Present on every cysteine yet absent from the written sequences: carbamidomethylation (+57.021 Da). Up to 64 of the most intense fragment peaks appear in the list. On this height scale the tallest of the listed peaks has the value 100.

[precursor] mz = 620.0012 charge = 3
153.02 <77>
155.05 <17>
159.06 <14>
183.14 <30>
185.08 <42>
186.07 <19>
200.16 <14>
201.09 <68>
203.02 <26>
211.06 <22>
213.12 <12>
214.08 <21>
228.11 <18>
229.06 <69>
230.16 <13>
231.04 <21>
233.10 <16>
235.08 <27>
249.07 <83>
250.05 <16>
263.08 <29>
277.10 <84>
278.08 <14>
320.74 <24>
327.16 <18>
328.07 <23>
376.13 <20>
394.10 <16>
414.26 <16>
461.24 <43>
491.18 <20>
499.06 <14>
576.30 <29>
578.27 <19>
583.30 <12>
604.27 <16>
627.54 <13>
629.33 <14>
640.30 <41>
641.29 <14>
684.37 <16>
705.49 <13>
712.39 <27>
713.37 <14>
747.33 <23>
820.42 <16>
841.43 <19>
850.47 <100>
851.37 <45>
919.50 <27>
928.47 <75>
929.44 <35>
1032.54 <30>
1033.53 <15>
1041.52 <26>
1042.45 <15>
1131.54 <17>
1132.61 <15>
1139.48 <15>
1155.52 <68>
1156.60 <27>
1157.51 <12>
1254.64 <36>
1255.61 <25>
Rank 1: PMVYLVNLSEK[Label:13C(6)15N(2)]DYIR[Label:13C(6)15N(4)]
Estimated confidence: 0.99
Modified residues: a heavy SILAC label on K11 and a heavy SILAC label on R15
Calculated monoisotopic mass: 1856.9825 Da
Bond coverage: 12 of 14
Source protein: Obg-like ATPase 1 (OLA1, Q9NTK5)
Protein positions: 224-238
Organism: Homo sapiens
Neutral mass: 1856.982 Da
Peaks accounted for:
- y(1), 185.08
- a(2), 201.09
- b(2)-H2O, 211.06
- b(2), 229.06
- b(3), 328.07
- y(3), 461.24
- b(4), 491.18
- y(4), 576.30
- y(9)(2+), 578.27
- b(5), 604.27
- y(11)(2+), 684.37
- y(5), 712.39
- y(5) M+1, 713.37
- y(6), 841.43
- y(7), 928.47
- y(7) M+1, 929.44
- y(8), 1041.52
- y(8) M+1, 1042.45
- y(9), 1155.52
- y(9) M+1, 1156.60
- y(10), 1254.64
- y(10) M+1, 1255.61

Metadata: This sample is of Homo sapiens origin. Note that the instrument was Orbitrap Fusion. The fragment scans are low resolution (about ±0.5 m/z).